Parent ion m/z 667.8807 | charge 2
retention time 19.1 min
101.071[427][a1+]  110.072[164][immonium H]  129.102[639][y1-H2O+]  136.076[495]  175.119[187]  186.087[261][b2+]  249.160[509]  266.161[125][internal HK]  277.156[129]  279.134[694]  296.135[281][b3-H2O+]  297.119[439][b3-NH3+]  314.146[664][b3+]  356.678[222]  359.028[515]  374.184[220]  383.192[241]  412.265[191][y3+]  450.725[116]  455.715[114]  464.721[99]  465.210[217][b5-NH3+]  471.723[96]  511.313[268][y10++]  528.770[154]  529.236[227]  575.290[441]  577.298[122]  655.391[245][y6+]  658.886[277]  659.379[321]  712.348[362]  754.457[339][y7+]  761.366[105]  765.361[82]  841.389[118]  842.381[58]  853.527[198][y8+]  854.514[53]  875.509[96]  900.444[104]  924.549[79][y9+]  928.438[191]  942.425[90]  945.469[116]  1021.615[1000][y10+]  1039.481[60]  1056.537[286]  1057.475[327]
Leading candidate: QGQPAVVSGVHKK (0.99)
Elemental formula: C58H99N19O17 | Precursor mass error: +0.2 ppm | Intensity explained: 43% | Protein match: Probable JmjC domain-containing histone demethylation protein 2C (Jmjd1c, Q69ZK6) | Position in protein: 1998-2010 | Protein's organism: Mus musculus | Precursor neutral mass: 1333.747 Da | Order taken from the database: Q1-G2, S8-V10, H11-K13

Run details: In terms of species, the sample is from Mus musculus. The sample: material: nuclear extract; extract: GFP-trap immunoprecipitate. The enzyme used for digestion was trypsin. Run on Q Exactive HF-X, fragmented with HCD.